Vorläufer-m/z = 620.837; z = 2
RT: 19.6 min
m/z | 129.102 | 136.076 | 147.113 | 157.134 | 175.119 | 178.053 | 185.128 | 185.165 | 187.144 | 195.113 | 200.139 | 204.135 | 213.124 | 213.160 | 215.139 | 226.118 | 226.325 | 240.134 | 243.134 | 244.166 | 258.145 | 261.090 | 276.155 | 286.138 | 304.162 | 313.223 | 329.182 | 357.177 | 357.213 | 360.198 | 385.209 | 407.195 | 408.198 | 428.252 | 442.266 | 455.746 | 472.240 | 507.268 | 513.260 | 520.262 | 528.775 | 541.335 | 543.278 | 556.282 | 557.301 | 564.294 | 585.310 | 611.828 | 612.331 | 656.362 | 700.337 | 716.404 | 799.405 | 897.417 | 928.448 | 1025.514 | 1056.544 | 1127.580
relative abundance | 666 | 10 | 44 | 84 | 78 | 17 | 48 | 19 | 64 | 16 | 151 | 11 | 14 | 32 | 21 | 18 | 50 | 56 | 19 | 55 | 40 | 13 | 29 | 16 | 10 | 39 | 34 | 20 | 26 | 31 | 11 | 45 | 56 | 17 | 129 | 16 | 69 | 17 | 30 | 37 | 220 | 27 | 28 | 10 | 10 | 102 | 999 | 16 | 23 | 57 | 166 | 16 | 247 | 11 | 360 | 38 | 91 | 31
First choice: IAKEVDPQGQR
Match probability: 0.99
Chemical formula: C52H89N17O18
Calculated monoisotopic mass: 1239.6571 Da
Explained intensity: 69%
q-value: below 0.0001
Source protein: Dynamin-1 (Dnm1, P21575)
Protein positions: 189-199
Taxon: Rattus norvegicus
Observed mass: 1239.659 Da
Fragment matches: y1 (175.119), y3 (360.198), y5 (585.310), y6 (700.337), y7 (799.405), y8 (928.448), y9 (1056.544), y9++ (528.775), y10 (1127.580), y10++ (564.294), b2 (185.128), b3 (313.223), b4 (442.266), b5 (541.335), b6 (656.362), y9-NH3++ (520.262), a2 (157.134), precursor-H2O++ (611.828), internal AK (200.139), internal PQ (226.118), internal KE-H2O (240.134), internal KE (258.145), internal AKE (329.182), internal KEV (357.213), internal AKEV (428.252), internal KEVD (472.240), precursor-H2O++ isotope (612.331)

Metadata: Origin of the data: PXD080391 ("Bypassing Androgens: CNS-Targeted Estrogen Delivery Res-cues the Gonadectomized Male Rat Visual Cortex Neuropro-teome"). The sample under study is from Rattus norvegicus. Recorded for this sample: strain: Brown Norway; material: visual cortex; treatment: orchiectomy. Digestion protease: trypsin. Mass spectrometer used: Orbitrap Exploris 480.